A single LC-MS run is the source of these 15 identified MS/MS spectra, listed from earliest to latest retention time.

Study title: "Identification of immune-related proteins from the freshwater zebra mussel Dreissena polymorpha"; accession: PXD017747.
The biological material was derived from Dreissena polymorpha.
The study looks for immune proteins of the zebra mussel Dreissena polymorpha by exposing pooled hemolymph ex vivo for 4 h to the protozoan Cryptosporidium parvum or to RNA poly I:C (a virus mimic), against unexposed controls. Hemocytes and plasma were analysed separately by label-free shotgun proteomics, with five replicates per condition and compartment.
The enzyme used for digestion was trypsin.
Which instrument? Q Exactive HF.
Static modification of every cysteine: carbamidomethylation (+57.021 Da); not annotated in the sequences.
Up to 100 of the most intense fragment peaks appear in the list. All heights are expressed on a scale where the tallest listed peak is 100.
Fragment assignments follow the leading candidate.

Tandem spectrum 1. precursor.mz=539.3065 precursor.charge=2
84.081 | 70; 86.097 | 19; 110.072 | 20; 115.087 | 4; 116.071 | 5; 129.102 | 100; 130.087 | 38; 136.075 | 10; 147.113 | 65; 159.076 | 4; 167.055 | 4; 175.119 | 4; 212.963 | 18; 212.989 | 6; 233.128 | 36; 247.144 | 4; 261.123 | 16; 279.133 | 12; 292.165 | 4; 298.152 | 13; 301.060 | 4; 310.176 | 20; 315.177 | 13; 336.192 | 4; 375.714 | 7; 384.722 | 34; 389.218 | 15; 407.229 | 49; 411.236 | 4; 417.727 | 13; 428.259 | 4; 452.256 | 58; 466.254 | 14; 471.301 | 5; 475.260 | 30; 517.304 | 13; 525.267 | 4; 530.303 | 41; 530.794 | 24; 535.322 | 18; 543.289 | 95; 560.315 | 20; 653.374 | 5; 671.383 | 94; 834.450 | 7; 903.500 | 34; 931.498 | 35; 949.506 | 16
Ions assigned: y1 +K 147.113, y2 +Y 310.176, y3 +P 407.229, y4 +K 535.322, b2 +TG 159.076, b3 +R 315.177, b4 +L 428.259, b5 +D 543.289, b6 +K 671.383, b6^2 336.192, b7^2 +P 384.722, b8 +Y 931.498, b8^2 466.254, y1-H2O 129.102, y1-NH3 130.087, y2-H2O 292.165, y3-H2O 389.218, b3-NH3 298.152, b4-NH3 411.236, b6-H2O 653.374, b7-H2O^2 375.714, a8 903.500, p-H2O^2 530.303, p-NH3^2 530.794, int(PY-CO) 233.128, int(PY) 261.123, imm K-NH3 84.081, imm L/I 86.097, imm Y 136.075
ID: TGRLDKPYK
How sure: 0.99
Close rivals: none
Elemental formula: C48H80N14O14

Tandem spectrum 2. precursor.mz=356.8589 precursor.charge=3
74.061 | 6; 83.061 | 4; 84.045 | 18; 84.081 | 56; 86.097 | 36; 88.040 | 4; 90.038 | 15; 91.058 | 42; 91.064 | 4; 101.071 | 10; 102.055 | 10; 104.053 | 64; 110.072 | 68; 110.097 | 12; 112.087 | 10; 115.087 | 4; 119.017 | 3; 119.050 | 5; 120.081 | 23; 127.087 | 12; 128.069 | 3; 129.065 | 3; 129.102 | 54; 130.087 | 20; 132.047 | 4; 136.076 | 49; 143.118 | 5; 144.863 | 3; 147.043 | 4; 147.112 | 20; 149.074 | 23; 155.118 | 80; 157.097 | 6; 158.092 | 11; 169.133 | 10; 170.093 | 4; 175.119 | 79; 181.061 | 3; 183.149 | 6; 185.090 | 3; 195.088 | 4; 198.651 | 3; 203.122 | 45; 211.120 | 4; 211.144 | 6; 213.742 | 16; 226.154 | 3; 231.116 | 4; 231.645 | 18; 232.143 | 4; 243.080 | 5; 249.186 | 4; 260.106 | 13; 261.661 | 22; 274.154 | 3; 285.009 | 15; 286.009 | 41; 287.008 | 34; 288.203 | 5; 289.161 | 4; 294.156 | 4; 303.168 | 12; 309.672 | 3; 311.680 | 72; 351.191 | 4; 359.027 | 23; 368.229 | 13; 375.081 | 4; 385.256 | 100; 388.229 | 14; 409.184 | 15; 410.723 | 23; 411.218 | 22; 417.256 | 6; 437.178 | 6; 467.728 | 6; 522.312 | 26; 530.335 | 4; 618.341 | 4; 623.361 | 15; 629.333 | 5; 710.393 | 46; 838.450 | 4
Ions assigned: y1 +R 175.119, y2 +I 288.203, y3 +P 385.256, y4 +H 522.312, y4^2 261.661, y5 +T 623.361, y6 +S 710.393, y7 +Q 838.450, b2 +VM 231.116, y1-NH3 158.092, y3-NH3 368.229, y7-H2O^2 410.723, y7-NH3^2 411.218, a2 203.122, imm T 74.061, imm Q-NH3 84.045, imm L/I 86.097, imm Q 101.071, imm M 104.053, imm H 110.072, imm R-NH3 112.087
ID: VMQSTHPIR
How sure: 0.99
Close rivals: none
Elemental formula: C45H77N15O13S

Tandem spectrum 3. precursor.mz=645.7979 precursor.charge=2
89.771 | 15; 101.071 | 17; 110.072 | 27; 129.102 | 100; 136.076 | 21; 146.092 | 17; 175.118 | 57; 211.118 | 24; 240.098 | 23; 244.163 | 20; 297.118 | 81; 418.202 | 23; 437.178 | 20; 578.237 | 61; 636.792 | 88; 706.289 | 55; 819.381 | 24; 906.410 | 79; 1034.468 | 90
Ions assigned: y1 +R 175.118, y4 +GGE 418.202, y5 +C 578.237, y6 +Q 706.289, y7 +L 819.381, y8 +S 906.410, y10 +GA 1034.468, b2-NH3 240.098, b3-NH3 297.118, a1 101.071, p-H2O^2 636.792
ID: QQGASLQCGGER
How sure: 0.99
Close rivals: none
Elemental formula: C49H83N19O20S

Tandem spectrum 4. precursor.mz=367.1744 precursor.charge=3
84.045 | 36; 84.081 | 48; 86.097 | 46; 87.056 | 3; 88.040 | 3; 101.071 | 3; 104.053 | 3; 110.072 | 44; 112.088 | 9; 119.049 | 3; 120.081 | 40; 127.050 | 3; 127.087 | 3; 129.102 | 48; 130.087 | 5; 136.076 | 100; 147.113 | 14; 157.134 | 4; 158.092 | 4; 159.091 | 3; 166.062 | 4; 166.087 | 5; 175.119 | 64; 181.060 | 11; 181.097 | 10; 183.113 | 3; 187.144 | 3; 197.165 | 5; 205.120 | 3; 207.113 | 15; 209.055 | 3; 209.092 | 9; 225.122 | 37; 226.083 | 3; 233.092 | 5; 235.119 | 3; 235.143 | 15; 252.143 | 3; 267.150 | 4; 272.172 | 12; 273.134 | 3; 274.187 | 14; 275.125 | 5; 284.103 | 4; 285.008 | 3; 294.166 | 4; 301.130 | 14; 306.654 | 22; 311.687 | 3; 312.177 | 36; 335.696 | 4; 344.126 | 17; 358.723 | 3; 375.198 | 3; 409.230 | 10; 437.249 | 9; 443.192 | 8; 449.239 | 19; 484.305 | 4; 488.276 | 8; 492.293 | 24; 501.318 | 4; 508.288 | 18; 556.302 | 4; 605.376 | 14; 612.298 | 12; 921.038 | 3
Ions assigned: y1 +R 175.119, y2 +H 312.177, y3 +H 449.239, y3^2 225.122, y4 +Y 612.298, y4^2 306.654, b2 +[Gln->pyro-Glu]-QN 226.083, y1-NH3 158.092, y2-H2O 294.166, b2-NH3 209.055, a1 84.045, int(YH-CO) 273.134, int(HH) 275.125, int(YH) 301.130, imm N 87.056, imm Q 101.071, imm H 110.072, imm R-NH3 112.088, imm Y 136.076
ID: [Gln->pyro-Glu]-QNYVYHHR
How sure: 0.95
Close rivals: none
Elemental formula: C50H66N16O13

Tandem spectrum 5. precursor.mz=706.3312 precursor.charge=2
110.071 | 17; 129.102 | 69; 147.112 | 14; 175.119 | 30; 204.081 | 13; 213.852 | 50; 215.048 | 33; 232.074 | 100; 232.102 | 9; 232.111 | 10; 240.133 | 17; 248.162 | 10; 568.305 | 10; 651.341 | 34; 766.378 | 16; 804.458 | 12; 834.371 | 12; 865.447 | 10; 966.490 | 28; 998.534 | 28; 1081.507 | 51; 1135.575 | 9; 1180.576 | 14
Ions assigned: y1 +K 147.112, y2 +T 248.162, y6 651.341, y7 +D 766.378, y8 +V 865.447, y9 +T 966.490, y10 +D 1081.507, y11 +V 1180.576, b2 +AC 232.074, y1-H2O 129.102, a2 204.081
ID: ACVDTVDSGKMTK
How sure: 0.99
Close rivals: none
Elemental formula: C56H98N16O22S2

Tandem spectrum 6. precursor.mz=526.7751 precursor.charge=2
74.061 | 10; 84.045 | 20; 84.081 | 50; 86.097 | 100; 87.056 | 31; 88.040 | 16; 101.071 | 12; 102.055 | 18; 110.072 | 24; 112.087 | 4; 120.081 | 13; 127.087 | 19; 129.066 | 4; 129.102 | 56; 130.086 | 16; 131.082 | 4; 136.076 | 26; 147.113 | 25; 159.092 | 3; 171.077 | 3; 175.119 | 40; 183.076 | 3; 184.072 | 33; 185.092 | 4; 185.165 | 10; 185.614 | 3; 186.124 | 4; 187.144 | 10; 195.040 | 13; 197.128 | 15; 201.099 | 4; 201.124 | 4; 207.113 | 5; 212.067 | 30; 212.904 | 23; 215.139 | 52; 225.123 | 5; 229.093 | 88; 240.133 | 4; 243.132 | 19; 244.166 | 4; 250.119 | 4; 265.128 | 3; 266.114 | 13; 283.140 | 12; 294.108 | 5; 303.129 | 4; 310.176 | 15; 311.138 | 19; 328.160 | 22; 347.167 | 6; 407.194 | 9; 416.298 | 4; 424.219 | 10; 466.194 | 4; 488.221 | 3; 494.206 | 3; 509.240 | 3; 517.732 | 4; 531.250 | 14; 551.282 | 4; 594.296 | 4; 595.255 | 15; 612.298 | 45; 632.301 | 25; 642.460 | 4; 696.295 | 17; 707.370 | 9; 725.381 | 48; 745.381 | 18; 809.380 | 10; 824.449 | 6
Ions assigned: y1 +K 147.113, y2 +Y 310.176, y3 +N 424.219, y5 +ST 612.298, y6 +L 725.381, y7 +V 824.449, b2 +NN 229.093, b3 +V 328.160, y1-H2O 129.102, y1-NH3 130.086, y3-NH3 407.194, y6-H2O 707.370, b2-NH3 212.067, b3-NH3 311.138, a1 87.056, a2 201.099, int(LS) 201.124, int(STN) 303.129, int(STNY) 466.194, imm T 74.061, imm K-NH3 84.081, imm L/I 86.097, imm Y 136.076
ID: NNVLSTNYK
How sure: 0.90
Close rivals: none
Elemental formula: C45H73N13O16

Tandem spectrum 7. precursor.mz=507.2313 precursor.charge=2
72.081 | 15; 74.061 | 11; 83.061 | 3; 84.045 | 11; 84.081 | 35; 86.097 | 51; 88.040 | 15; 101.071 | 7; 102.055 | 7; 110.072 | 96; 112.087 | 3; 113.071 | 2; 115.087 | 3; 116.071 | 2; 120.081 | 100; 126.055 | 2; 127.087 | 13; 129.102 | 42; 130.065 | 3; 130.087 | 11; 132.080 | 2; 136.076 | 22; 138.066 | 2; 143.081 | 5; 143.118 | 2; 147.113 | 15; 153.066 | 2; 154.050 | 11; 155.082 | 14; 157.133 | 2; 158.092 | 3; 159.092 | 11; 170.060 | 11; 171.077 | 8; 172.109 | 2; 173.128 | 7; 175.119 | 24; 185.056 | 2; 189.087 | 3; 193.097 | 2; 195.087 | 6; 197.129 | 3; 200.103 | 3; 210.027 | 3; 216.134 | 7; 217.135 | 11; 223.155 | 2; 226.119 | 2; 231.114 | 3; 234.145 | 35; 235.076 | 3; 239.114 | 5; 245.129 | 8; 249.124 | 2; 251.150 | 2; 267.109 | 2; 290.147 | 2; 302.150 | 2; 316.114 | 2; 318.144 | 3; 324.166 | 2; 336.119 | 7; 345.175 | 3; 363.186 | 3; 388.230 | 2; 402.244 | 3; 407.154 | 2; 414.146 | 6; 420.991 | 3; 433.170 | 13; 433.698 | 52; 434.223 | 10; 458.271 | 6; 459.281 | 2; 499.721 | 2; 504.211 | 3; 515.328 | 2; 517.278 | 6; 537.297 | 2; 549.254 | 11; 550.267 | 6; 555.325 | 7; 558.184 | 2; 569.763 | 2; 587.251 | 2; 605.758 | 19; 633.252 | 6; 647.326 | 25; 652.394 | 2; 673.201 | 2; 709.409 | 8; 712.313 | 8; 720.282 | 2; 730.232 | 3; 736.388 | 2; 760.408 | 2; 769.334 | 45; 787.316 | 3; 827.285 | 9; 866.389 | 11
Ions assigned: y1 +K 147.113, y2 +S 234.145, y3 +E 363.186, y4 +A 434.223, y5 +D 549.254, y6 +Y 712.313, y7 +G 769.334, y8 +P 866.389, y8^2 433.698, b2 +FP 245.129, b3 +G 302.150, y1-H2O 129.102, y1-NH3 130.087, y2-H2O 216.134, y3-H2O 345.175, a2 217.135, int(DAE) 316.114, int(PGY) 318.144, int(GYD) 336.119, int(GYDA) 407.154, int(PGYD) 433.170, int(PGYDA) 504.211, int(PGYDAE) 633.252, imm E-H2O 84.045, imm K-NH3 84.081, imm D 88.040, imm E 102.055, imm F 120.081, imm Y 136.076
ID: FPGYDAESK
How sure: 0.99
Close rivals: none
Elemental formula: C46H64N10O16

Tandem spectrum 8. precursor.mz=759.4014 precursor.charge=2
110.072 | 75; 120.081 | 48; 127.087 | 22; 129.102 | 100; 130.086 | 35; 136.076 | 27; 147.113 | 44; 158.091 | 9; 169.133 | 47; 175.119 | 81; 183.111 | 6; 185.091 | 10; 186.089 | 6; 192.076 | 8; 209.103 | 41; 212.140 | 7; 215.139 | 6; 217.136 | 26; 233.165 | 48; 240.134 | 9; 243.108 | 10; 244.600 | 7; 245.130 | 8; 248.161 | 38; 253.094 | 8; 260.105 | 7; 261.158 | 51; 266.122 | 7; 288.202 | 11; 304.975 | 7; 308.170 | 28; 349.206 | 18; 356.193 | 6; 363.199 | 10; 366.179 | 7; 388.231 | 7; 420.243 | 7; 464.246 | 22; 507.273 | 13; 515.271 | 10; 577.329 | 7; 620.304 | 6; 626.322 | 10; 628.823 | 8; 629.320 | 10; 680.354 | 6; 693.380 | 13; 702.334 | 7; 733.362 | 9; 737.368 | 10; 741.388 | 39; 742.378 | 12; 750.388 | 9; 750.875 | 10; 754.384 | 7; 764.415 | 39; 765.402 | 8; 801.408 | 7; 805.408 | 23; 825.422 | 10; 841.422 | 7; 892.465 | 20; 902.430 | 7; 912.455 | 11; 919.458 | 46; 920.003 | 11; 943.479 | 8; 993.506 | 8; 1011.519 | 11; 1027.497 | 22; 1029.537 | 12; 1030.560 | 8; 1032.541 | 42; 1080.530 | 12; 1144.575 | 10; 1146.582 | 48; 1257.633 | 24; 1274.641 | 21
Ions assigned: y1 +K 147.113, y2 +T 248.161, y3 +T 349.206, y4 +A 420.243, y5 +S 507.273, y7 +SV 693.380, y8 +A 764.415, y9 +Q 892.465, y10 +H 1029.537, y10^2 515.271, y11 +D 1144.575, y12 +L 1257.633, y12^2 629.320, b2 +FL 261.158, b5 +LDH 626.322, b6 +Q 754.384, b7 +A 825.422, b8 +S 912.455, b9 +V 1011.519, y1-H2O 129.102, y1-NH3 130.086, b6-NH3 737.368, b9-H2O 993.506, b10-H2O 1080.530, a2 233.165, p-H2O^2 750.388, p-NH3^2 750.875, int(DH) 253.094, int(HQ) 266.122, imm H 110.072, imm F 120.081
ID: FLLDHQASVSATTK
How sure: 0.99
Close rivals: none
Elemental formula: C67H108N18O22

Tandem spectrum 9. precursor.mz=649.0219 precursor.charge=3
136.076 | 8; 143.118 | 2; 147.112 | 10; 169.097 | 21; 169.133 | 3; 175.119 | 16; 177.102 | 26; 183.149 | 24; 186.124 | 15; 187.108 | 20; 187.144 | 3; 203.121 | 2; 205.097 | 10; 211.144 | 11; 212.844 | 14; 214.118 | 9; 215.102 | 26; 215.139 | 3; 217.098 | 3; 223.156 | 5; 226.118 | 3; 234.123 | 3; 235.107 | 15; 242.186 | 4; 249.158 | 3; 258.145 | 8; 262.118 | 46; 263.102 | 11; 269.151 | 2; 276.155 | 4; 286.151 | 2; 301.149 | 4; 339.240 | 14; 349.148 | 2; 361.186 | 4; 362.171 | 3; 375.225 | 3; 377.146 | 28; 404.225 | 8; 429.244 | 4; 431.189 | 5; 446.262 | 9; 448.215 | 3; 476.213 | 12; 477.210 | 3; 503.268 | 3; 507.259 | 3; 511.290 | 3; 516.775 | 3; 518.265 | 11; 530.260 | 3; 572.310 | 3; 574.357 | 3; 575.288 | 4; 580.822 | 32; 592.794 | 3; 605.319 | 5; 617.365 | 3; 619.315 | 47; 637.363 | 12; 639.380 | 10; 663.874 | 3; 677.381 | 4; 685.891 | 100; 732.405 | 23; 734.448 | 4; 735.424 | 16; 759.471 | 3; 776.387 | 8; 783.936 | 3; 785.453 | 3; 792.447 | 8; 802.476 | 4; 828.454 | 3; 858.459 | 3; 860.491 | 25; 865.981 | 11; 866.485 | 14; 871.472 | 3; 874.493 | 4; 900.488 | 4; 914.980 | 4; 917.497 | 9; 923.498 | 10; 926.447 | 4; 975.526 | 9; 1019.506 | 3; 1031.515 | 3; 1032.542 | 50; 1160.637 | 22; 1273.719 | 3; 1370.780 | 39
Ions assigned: y1 +R 175.119, y3 +TQ 404.225, y4 +N 518.265, y5 +T 619.315, y6 +I 732.405, y7 +K 860.491, y8 +D 975.526, y9 +G 1032.542, y9^2 516.775, y10 +K 1160.637, y10^2 580.822, y11 +L 1273.719, y11^2 637.363, y12 +P 1370.780, y12^2 685.891, y13^2 +V 735.424, y14^2 +N 792.447, y15^2 +F 865.981, y16^2 +D 923.498, b2 +VD 215.102, b3 +F 362.171, b4 +N 476.213, b5 +V 575.288, b12^2 663.874, y2-NH3 286.151, y10-NH3^2 572.310, y12-NH3^2 677.381, y14-NH3^2 783.936, y16-NH3^2 914.980, a2 187.108, a4 448.215, int(PL-CO) 183.149, int(KG) 186.124, int(IT-CO) 187.144, int(PL) 211.144, int(NV) 214.118, int(IT) 215.139, int(FN-CO) 234.123, int(DF-CO) 235.107, int(LK) 242.186, int(FN) 262.118, int(DF) 263.102, int(KGD) 301.149, int(PLK) 339.240, int(FNV) 361.186, int(DFN) 377.146, int(KGDK) 429.244, int(PLKGD) 511.290, int(PLKGDK) 639.380, y15^2 isotope 866.485
ID: VDFNVPLKGDKITNTQR
How sure: 0.99
Close rivals: none
Elemental formula: C85H141N25O27

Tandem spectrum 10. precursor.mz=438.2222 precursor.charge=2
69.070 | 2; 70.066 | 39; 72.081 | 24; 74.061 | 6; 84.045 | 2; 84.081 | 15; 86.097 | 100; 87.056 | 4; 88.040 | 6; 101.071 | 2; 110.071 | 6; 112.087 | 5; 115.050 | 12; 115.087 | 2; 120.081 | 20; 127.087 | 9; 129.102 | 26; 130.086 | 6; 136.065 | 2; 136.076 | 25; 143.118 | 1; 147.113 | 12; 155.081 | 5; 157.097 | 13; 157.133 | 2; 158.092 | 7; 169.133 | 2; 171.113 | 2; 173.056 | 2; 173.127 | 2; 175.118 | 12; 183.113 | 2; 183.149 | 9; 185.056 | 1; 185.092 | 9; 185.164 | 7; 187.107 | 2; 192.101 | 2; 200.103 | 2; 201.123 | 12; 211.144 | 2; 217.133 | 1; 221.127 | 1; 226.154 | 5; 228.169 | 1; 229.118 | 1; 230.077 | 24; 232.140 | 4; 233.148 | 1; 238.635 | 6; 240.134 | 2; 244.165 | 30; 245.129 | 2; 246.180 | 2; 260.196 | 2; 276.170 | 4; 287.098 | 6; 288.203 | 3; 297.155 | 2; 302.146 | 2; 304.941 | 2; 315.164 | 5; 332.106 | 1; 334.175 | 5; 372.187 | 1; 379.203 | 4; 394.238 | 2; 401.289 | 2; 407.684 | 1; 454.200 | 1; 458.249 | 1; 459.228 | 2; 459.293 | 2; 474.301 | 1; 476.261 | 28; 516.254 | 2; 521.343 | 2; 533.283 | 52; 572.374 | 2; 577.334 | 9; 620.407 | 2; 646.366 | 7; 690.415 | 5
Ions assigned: y1 +R 175.118, y2 +G 232.140, y4 +PF 476.261, y4^2 238.635, y5 +G 533.283, y6 +L 646.366, b2 +GG 115.050, b3 +D 230.077, y1-NH3 158.092, y4-H2O 458.249, y5-NH3 516.254, a2 87.056, int(GP-CO) 127.087, int(LG-CO) 143.118, int(GP) 155.081, int(LG) 171.113, int(GD) 173.056, int(DL-CO) 201.123, int(PF-CO) 217.133, int(DL) 229.118, int(PF) 245.129, imm P 70.066, imm L/I 86.097, imm D 88.040, imm R-NH3 112.087, imm F 120.081
ID: GGDLGPFGR
How sure: 0.99
Close rivals: none
Elemental formula: C38H58N12O12

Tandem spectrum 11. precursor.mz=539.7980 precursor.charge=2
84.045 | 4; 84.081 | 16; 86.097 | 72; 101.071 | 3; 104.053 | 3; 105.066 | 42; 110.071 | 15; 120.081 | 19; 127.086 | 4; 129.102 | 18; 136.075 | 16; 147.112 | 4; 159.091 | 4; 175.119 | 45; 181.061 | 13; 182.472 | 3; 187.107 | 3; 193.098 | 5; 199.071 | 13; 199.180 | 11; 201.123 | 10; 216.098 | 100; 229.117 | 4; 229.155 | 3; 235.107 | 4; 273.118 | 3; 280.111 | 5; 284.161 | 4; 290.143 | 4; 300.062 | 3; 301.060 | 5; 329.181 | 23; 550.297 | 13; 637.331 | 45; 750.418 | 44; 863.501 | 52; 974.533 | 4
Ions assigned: y1 +R 175.119, y2 +D 290.143, y4 +FI 550.297, y5 +S 637.331, y6 +L 750.418, y7 +L 863.501, b2 +SQ 216.098, b3 +L 329.181, y2-NH3 273.118, y8-NH3 974.533, b2-NH3 199.071, int(LS) 201.123, int(ID) 229.117, int(SF) 235.107, imm Q-NH3 84.045, imm L/I 86.097, imm Q 101.071, imm F 120.081
ID: SQLLSFIDR
How sure: 0.99
Close rivals: none
Elemental formula: C48H79N13O15

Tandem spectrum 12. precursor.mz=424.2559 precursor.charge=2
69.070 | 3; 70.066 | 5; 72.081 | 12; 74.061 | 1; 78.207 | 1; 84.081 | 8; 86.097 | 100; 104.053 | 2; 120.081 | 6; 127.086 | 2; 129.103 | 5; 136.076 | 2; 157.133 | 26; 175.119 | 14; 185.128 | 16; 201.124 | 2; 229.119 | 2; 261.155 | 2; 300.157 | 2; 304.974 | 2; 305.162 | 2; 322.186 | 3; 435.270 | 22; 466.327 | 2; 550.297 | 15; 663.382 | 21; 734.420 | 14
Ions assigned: y1 +R 175.119, y2 +F 322.186, y3 +L 435.270, y4 +D 550.297, y5 +L 663.382, y6 +A 734.420, b2 +IA 185.128, y2-NH3 305.162, a2 157.133, int(LD-CO) 201.124, int(LD) 229.119, int(ALD) 300.157, imm L/I 86.097, imm F 120.081
ID: IALDLFR
How sure: 0.95
Close rivals: none
Elemental formula: C40H66N10O10

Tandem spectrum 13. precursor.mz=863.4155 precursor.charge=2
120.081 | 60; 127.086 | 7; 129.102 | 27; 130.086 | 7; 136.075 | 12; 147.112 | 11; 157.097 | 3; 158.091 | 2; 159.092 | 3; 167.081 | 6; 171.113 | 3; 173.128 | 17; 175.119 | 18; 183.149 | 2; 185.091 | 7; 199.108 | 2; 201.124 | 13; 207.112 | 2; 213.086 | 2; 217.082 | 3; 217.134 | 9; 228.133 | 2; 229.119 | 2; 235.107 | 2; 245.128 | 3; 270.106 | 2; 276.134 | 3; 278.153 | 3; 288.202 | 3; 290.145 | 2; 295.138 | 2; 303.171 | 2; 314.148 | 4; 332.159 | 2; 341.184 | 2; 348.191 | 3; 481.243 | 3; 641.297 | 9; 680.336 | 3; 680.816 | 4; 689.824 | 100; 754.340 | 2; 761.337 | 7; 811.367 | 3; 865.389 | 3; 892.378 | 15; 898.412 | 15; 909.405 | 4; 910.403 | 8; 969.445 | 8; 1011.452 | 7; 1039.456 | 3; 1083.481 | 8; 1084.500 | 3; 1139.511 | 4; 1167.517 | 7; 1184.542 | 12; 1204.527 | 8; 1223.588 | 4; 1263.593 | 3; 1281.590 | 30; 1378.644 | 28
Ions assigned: y1 +R 175.119, y2 +D 290.145, y5 +YNL 680.336, y6 +M 811.367, y7 +S 898.412, y8 +A 969.445, y9 +N 1083.481, y10 +T 1184.542, y11 +P 1281.590, y11^2 641.297, y12 +P 1378.644, y12^2 689.824, b2 +SL 201.124, b3 +F 348.191, y1-NH3 158.091, y10-NH3 1167.517, y11-H2O 1263.593, y12-H2O^2 680.816, a2 173.128, int(PT-CO) 171.113, int(PT) 199.108, int(FP-CO) 217.134, int(NL) 228.133, int(LD) 229.119, int(FP) 245.128, int(PPTNA) 481.243, imm F 120.081, imm Y 136.075
ID: SLFPPTNASMYNLDR
How sure: 0.99
Close rivals: none
Elemental formula: C76H116N20O24S

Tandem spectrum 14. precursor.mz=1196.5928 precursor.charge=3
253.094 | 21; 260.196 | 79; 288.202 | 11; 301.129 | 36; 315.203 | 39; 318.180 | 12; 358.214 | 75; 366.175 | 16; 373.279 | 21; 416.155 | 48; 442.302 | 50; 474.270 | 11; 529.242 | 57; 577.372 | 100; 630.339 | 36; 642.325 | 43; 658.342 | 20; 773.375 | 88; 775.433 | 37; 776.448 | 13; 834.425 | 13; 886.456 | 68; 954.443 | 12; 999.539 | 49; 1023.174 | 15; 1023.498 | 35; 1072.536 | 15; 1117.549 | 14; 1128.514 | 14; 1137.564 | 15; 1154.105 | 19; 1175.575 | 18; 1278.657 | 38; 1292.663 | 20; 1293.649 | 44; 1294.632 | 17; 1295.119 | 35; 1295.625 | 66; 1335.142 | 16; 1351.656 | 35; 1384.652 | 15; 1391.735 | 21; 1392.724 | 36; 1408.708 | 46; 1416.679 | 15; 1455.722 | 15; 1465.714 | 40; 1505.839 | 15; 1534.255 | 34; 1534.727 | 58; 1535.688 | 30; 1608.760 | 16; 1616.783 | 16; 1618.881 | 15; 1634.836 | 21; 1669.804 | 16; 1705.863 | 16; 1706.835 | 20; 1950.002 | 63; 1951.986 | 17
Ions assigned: y2 +LK 260.196, y3 +I 373.279, y5 +GF 577.372, y14^2 834.425, y18^2 1072.536, y22^2 1295.119, y23^2 +I 1351.656, y25^2 +DI 1465.714, y26^2 +H 1534.255, b3 +MII 358.214, b5 +YH 658.342, b6 +D 773.375, b7 +I 886.456, b8 +I 999.539, b26^2 1534.727, y11-H2O^2 630.339, int(HD) 253.094, int(YH) 301.129, int(GFI) 318.180, int(HDI) 366.175, int(YHD) 416.155, int(IYHD) 529.242, y22^2 isotope 1295.625
ID: MIIYHDIISNDELFTDSFRVEEVEDGFILK
How sure: 0.90
Close rivals: none
Elemental formula: C163H247N37O52S

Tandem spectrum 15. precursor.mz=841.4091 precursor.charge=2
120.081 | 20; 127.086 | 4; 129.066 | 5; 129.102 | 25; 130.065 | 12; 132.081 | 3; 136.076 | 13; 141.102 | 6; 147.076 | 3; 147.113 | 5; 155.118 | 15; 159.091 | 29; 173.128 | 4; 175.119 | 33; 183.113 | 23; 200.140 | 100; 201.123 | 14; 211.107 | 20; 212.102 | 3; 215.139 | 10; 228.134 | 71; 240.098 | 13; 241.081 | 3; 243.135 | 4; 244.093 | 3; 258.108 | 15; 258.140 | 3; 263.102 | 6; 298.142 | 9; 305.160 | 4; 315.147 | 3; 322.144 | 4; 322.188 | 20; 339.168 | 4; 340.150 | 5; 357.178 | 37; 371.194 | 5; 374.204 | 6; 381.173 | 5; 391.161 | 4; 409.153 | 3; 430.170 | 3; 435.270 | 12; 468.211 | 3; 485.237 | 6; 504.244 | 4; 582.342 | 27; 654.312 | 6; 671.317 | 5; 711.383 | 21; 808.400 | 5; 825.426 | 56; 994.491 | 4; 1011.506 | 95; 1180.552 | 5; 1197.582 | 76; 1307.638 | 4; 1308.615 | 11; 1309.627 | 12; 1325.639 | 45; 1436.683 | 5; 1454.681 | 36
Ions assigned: y1 +R 175.119, y2 +F 322.188, y3 +I 435.270, y4 +F 582.342, y5 +E 711.383, y6 +N 825.426, y7 +W 1011.506, y8 +W 1197.582, y9 +Q 1325.639, y10 +E 1454.681, b2 +NL 228.134, b3 +E 357.178, b4 +Q 485.237, b5 +W 671.317, y2-NH3 305.160, y6-NH3 808.400, y7-NH3 994.491, y8-NH3 1180.552, y9-H2O 1307.638, y9-NH3 1308.615, y9-H2O^2 654.312, y10-H2O 1436.683, b2-NH3 211.107, b3-H2O 339.168, b3-NH3 340.150, b4-NH3 468.211, a2 200.140, int(LE-CO) 215.139, int(EQ-H2O) 240.098, int(LE) 243.135, int(NE) 244.093, int(EQ) 258.108, int(QW) 315.147, int(LEQ) 371.194, int(NEF) 391.161, int(WNE) 430.170, int(NEFI) 504.244, imm F 120.081, imm W 159.091, y9-NH3 isotope 1309.627
ID: NLEQWWNEFIFR
How sure: 0.99
Close rivals: none
Elemental formula: C81H108N20O20